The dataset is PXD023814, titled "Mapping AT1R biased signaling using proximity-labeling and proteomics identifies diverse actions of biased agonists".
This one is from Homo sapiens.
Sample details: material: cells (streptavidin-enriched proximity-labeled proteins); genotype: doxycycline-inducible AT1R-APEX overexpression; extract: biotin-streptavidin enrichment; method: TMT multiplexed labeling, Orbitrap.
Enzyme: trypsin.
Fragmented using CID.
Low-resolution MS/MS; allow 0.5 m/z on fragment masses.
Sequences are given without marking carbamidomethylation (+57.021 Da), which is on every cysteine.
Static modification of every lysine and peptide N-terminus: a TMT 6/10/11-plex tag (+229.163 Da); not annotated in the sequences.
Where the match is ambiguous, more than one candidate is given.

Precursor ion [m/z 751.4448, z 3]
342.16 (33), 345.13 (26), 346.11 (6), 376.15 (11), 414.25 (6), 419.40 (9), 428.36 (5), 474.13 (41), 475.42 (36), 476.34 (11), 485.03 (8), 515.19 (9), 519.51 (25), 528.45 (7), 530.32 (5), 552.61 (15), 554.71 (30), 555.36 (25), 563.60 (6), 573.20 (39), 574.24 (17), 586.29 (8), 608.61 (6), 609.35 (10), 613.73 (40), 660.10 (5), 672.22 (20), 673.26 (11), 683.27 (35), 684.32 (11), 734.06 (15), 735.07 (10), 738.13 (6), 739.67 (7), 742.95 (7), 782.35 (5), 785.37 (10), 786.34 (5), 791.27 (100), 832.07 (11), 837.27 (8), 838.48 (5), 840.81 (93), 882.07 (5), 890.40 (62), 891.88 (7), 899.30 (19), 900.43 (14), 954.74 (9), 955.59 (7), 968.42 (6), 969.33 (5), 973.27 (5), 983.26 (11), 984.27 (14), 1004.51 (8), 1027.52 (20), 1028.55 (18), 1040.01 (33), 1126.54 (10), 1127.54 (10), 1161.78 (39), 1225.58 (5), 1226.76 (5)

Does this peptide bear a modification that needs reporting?
No, none to report.

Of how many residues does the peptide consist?
Residue count: 20.

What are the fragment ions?
345.13 -> y3+ +GLR; 474.13 -> y4+ +E; 573.20 -> y5+ +V; 672.22 -> y6+ +V; 785.37 -> y7+ +L; 899.30 -> y8+ +N; 414.25 -> b2+ +AL; 515.19 -> b3+ +T; 683.27 -> b5+ +PA; 342.16 -> b5++; 968.42 -> b8+ +ATL; 1225.58 -> b11+ +SAV; 613.73 -> b11++; 791.27 -> b14++ +QNL; 840.81 -> b15++ +V; 890.40 -> b16++ +V; 954.74 -> b17++ +E; 983.26 -> b18++ +G; 1040.01 -> b19++ +L; 554.71 -> b10-H2O++ or y10-H2O++; 1027.52 -> y9+ or a9+; 1126.54 -> y10+ or b10+; 574.24 -> y5+ isotope; 673.26 -> y6+ isotope; 684.32 -> b5+ isotope; 786.34 -> y7+ isotope; 900.43 -> y8+ isotope; 969.33 -> b8+ isotope

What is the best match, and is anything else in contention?
ALTPAATLSAVQNLVVEGLR, almost certain